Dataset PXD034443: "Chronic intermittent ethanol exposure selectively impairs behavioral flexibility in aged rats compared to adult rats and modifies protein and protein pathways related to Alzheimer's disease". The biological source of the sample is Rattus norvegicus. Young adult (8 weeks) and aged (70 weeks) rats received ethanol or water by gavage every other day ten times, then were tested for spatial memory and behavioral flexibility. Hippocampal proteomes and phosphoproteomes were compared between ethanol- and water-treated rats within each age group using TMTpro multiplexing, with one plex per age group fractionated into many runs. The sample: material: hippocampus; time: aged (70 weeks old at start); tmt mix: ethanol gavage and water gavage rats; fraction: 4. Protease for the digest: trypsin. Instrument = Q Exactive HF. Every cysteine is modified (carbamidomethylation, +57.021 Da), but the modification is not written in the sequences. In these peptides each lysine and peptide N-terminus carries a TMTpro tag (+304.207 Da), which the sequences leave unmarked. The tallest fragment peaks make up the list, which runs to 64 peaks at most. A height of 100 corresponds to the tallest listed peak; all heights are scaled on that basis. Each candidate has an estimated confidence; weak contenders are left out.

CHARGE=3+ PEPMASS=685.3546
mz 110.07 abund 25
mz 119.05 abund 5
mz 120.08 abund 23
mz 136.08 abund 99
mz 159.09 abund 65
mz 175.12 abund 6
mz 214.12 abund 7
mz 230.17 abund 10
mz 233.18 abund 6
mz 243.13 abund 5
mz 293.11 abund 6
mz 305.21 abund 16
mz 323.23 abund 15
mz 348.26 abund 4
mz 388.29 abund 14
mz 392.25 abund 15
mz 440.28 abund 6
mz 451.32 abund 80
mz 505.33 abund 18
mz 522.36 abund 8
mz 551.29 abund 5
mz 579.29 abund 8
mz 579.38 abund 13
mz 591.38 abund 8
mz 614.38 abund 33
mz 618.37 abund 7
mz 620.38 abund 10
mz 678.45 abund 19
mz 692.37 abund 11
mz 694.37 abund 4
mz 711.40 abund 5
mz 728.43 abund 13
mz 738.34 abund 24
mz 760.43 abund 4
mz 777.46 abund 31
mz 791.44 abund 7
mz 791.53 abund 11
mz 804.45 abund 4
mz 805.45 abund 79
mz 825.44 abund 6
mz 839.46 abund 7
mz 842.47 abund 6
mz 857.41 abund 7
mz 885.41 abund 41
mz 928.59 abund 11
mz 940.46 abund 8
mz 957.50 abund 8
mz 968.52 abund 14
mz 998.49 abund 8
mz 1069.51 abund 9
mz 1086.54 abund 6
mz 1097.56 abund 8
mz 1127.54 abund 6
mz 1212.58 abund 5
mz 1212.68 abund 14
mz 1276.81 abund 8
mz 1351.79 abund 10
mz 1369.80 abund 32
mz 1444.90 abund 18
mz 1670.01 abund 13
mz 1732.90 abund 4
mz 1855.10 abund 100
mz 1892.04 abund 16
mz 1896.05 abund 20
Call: SLNWYEDNNYK
Probability correct: 99%
Close rivals: n/a
Modifications: only the fixed ones; Molecular formula: C81[13C]14H138N18[15N]4O28; Error: +0.9 ppm; Share of listed intensity explained: 48%; Bond coverage: 9 of 10; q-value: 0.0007; Residues whose order the peaks leave open: N3-W4
Peak identities: 451.32 is y1, 614.38 is y2, 728.43 is y3, 842.47 is y4, 957.50 is y5, 1086.54 is y6, 392.25 is b1, 505.33 is b2, 805.45 is b4, 968.52 is b5, 1097.56 is b6, 1212.58 is b7, 711.40 is y3-NH3, 825.44 is y4-NH3, 1069.51 is y6-NH3, 591.38 is a3, 777.46 is a4, 293.11 is YE internal, 136.08 is imm. Y, 159.09 is imm. W, 305.21 is cleaved tag